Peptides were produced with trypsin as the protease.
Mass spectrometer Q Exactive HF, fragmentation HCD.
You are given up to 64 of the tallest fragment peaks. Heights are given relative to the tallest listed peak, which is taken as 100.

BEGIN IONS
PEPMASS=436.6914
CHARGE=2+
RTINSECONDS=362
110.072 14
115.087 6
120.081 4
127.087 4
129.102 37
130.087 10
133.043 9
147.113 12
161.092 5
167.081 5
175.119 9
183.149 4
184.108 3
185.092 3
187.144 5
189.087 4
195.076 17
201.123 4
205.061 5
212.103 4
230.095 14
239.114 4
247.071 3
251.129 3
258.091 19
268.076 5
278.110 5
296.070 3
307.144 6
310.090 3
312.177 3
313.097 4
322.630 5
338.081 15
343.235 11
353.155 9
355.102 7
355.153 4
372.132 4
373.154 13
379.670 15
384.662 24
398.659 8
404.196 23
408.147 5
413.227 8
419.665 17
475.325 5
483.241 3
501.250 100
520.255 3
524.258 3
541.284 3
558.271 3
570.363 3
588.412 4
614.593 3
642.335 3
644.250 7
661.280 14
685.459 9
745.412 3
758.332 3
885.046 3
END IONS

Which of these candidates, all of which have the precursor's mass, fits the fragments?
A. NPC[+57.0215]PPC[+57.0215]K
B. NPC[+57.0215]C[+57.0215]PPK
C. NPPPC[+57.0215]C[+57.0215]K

Option: A; peptide: NPC[+57.0215]PPC[+57.0215]K. Number of matched b and y ions: 10 for A, 8 for B and 6 for C.

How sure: secure
Matched peaks: 501.250: y4; 129.102: y1-H2O; 404.196: y3; 258.091: int PC[+57.0215]; 195.076: b2-NH3; 379.670: y6(2+); 661.280: y5; 230.095: int PC[+57.0215]-CO; 147.113: y1; 130.087: y1-NH3; 133.043: imm. C(cam); 644.250: y5-NH3; 307.144: y2; 322.630: y5-NH3(2+); 372.132: b3; 212.103: b2; 483.241: y4-H2O; 758.332: y6; 184.108: a2; 251.129: y4(2+)